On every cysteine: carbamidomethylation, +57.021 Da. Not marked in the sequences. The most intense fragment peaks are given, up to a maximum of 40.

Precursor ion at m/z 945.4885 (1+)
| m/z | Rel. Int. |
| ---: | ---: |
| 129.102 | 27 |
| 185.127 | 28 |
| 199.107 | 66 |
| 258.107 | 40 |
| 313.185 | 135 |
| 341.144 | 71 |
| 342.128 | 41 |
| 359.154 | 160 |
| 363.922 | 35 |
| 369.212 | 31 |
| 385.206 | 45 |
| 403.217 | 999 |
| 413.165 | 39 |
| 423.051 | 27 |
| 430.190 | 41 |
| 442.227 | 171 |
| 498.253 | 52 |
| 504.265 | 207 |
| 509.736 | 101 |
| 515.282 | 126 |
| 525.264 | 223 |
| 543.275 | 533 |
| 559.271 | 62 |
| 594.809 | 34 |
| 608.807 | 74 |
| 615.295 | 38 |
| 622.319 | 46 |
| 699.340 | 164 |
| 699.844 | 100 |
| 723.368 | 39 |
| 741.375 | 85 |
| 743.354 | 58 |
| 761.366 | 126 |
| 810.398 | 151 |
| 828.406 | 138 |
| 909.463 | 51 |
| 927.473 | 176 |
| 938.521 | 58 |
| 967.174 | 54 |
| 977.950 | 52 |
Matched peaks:
403.217  y4
543.275  b5
525.264  b5-18
504.265  y5
927.473  precursor-18
442.227  b4
359.154  internal QET
810.398  b8-18
828.406  b8
313.185  b3
515.282  a5
761.366  y7
741.375  b7
341.144  internal QET-18
199.107  internal TP
743.354  y7-18
622.319  b6-18
385.206  y4-18
258.107  internal QE
723.368  b7-18
615.295  y6-18
185.127  b2
Sequence: ALQETPTSV, 0.99
PTMs: none
Monoisotopic mass: 944.4815 Da
Precursor error: -0.3 ppm
Bond coverage: 6 of 8
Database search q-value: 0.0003
From protein: Antiviral innate immune response effector IFIT1 (IFIT1, P09914)
Residues: 277-285
Observed mass: 944.481 Da

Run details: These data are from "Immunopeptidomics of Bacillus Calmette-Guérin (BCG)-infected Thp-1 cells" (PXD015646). The study looks for mycobacterial peptides presented by HLA molecules on THP-1 macrophages infected with BCG, to find new tuberculosis vaccine antigens. HLA class I (W6/32) peptides were eluted from infected cells under several conditions (live or heat-killed BCG, with or without IFN-gamma plus anti-IL10, harvested at 1 or 7 days). Each sample was split into two HPLC fraction pools. Conditions of this sample: organism: Homo sapiens infected with Mycobacterium bovis BCG; strain: THP-1; material: macrophage-like cells (PMA-differentiated); treatment: infection with BCG-GFP; extract: HLA class I-bound peptides (W6/32 immunoprecipitation); fraction: pooled odd HPLC fractions. Digestion: none; peptides measured without protease treatment. Spectra from Orbitrap Fusion Lumos.